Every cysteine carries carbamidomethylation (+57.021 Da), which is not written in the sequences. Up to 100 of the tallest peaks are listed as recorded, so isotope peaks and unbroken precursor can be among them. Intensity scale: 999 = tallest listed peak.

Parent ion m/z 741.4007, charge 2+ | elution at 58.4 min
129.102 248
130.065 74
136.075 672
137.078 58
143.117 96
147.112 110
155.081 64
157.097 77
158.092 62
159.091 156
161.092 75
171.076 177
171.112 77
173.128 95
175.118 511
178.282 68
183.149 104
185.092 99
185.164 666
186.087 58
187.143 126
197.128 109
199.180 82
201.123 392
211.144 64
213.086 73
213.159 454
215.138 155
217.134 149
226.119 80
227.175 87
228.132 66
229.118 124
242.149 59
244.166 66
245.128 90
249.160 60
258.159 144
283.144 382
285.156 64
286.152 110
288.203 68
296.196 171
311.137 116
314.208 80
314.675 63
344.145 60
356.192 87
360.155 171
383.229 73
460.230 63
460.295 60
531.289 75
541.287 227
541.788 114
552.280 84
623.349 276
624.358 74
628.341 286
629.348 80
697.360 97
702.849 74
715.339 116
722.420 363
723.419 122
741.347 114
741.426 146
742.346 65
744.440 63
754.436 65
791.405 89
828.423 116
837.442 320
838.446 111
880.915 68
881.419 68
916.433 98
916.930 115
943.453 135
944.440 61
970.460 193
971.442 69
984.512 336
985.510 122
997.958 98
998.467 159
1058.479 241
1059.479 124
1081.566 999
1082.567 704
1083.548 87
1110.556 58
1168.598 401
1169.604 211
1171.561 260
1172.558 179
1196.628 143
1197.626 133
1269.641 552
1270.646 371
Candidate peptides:
1) VLTSPFDVYATLR, probability 90%
Modifications: none; Molecular formula: C69H108N16O20; Precursor error: -3.9 ppm; Intensity explained: 55%; Observed mass: 1480.787 Da; Residues the ladder does not order: V1-L2, Y9-T11
Peak identities: imm Y 136.075, imm Y isotope 137.078, SP-CO internal 157.097, y(1)-NH3 158.092, y(1) 175.118, SP internal 185.092, a(2) 185.164, LT-CO internal 187.143, LT-H2O internal 197.128, b(2) 213.159, LT internal 215.138, PF-CO internal 217.134, PF internal 245.128, y(2) 288.203, b(3)-H2O 296.196, b(3) 314.208, PFD internal 360.155, b(4)-H2O 383.229, y(9)²⁺ 541.287, y(9)²⁺ isotope 541.788, y(5) 623.349, y(5) isotope 624.358, y(6) 722.420, y(6) isotope 723.419, y(7) 837.442, y(7) isotope 838.446, y(8) 984.512, y(8) isotope 985.510, y(9) 1081.566, y(9) isotope 1082.567, y(10) 1168.598, y(10) isotope 1169.604, y(11) 1269.641, y(11) isotope 1270.646

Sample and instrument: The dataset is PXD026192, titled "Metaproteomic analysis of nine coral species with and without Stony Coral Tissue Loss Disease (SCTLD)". Sample details: organism: Meandrina meandrites; material: coral nubbin (tissue with skeleton). Enzyme used for proteolysis: trypsin. Spectra from Orbitrap Fusion Lumos.